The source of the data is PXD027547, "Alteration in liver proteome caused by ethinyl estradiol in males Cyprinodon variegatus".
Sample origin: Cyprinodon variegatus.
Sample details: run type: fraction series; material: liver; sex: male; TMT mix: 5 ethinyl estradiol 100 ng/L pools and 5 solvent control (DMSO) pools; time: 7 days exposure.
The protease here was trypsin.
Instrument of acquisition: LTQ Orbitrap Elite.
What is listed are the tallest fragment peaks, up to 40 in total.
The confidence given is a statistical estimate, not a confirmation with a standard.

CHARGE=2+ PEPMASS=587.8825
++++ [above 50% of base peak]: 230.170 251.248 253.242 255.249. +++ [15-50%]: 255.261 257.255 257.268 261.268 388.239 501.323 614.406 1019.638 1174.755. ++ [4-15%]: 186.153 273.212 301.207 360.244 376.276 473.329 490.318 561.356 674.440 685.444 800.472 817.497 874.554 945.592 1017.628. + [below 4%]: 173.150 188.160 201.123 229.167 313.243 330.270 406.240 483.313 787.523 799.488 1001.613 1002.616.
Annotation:
| m/z | ion |
|---|---|
| 376.276 | y1+ |
| 490.318 | y2+ |
| 561.356 | y3+ |
| 674.440 | y4+ |
| 787.523 | y5+ |
| 874.554 | y6+ |
| 301.207 | b1+ |
| 388.239 | b2+ |
| 501.323 | b3+ |
| 614.406 | b4+ |
| 685.444 | b5+ |
| 799.488 | b6+ |
| 483.313 | b3-H2O+ |
| 273.212 | a1+ |
| 360.244 | a2+ |
| 473.329 | a3+ |
| 1174.755 | precursor+ |
| 230.170 | whole tag |
Top candidate: [TMT6plex]-ASLLANK[TMT6plex] [0.99]
PTMs: a TMT 6/10/11-plex tag on the N-terminus and a TMT 6/10/11-plex tag on K7
Calculated monoisotopic mass: 1173.7487 Da
Explained intensity: 40%
Bonds covered: 6 of 6
Neutral mass: 1173.750 Da
Order not shown by the fragments: none